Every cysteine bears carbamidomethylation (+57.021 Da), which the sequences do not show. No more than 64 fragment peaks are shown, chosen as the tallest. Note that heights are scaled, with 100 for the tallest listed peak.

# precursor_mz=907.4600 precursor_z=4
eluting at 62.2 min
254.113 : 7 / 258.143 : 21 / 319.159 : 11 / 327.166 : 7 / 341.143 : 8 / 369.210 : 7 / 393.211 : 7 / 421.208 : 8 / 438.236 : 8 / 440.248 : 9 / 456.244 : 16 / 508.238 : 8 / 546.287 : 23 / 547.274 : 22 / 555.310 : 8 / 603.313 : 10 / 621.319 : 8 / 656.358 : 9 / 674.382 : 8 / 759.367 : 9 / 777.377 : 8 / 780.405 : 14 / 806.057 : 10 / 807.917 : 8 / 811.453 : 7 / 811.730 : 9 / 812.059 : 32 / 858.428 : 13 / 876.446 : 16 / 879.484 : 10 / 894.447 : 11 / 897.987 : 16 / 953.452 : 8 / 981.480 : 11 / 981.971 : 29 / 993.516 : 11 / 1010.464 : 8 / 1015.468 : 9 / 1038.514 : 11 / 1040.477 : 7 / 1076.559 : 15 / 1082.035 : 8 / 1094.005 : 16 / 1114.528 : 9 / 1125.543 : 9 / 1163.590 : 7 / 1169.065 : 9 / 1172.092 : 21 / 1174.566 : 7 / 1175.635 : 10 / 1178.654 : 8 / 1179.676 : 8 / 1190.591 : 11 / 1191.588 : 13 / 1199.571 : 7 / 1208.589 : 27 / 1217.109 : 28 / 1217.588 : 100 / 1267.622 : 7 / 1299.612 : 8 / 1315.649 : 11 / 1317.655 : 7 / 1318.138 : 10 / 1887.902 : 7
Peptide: SGLYSLSSVVTVPSSSLGTQTYICN(deam)VNHKPSNTK 50% / SGLYSLSSVVTVPSSSLGTQTYICNVN(deam)HKPSNTK 45%
These differ only in where the modification sits.
Matched peaks for the leading candidate: 546.287 y5 | 674.382 y6 | 811.453 y7 | 1299.612 y11 | 953.452 y16 2+ | 981.971 y17 2+ | 1038.514 y18 2+ | 1082.035 y19 2+ | 1125.543 y20 2+ | 1169.065 y21 2+ | 1217.588 y22 2+ | 812.059 y22 3+ | 1317.655 y24 2+ | 258.143 b3 | 421.208 b4 | 508.238 b5 | 621.319 b6 | 894.447 b9 | 993.516 b10 | 1887.902 y16-H2O | 1208.589 y22-H2O 2+ | 603.313 b6-H2O | 777.377 b8-H2O | 876.446 b9-H2O | 1076.559 b11-H2O | 1175.635 b12-H2O | 393.211 a4

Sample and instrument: Sampled organism(s): Homo sapiens. Recorded for this sample: material: serum antibodies; clinical group: pemphigus; extract: desmoglein affinity column unbound fraction; method: LC-MS/MS, Q Exactive Plus. Ion dissociation was performed by HCD.